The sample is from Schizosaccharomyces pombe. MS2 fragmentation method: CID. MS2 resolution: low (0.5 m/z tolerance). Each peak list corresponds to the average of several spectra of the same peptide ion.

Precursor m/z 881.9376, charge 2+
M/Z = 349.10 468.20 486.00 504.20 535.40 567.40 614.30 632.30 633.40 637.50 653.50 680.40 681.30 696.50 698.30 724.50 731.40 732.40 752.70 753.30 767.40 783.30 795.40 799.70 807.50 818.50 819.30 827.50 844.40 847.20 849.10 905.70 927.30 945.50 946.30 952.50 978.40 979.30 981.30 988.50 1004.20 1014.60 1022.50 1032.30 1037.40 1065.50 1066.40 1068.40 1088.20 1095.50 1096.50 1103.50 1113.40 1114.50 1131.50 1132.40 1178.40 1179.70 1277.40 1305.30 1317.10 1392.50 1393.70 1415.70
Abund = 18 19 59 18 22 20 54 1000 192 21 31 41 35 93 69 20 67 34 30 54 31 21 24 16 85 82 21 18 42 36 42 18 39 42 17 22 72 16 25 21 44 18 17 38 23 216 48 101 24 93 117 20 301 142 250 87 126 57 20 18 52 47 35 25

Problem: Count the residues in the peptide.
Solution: 16 amino acid residues.

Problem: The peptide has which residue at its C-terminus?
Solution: It is lysine (K).

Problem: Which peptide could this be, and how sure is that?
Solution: TGLVDVLSC(+57.02)SVPWSDK
Posterior probability: 0.99

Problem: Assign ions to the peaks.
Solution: 632.30 -> y5, 1113.40 -> b11-18, 1131.50 -> b11, 1065.50 -> y9, 633.40 -> y5 M+1, 1114.50 -> b11-18 M+1, 1178.40 -> y10, 1132.40 -> b11 M+1, 818.50 -> y7, 978.40 -> y8, 698.30 -> b7, 731.40 -> y6, 614.30 -> y5-18, 1066.40 -> y9 M+1, 1392.50 -> y12, 945.50 -> b9, 680.40 -> b7-18, 927.30 -> b9-18, 1032.30 -> b10, 1393.70 -> y12 M+1, 732.40 -> y6 M+1, 767.40 -> b8-18, 535.40 -> y4, 567.40 -> b6-18, 1103.50 -> a11, 468.20 -> b5-18, 349.10 -> y3, 979.30 -> y8 M+1

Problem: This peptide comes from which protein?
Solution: Probable diacylglycerol pyrophosphate phosphatase 1 (dpp1, Q9UUA6), residues 134 to 149.

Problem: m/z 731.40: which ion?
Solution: The peak at m/z 731.40 comes from y6, that is, the last 6 residues (VPWSDK), charge 1+.

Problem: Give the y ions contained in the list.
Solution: y3, y4, y5, y6, y7, y8, y9, y10 and y12.

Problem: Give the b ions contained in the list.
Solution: b7, b9, b10 and b11.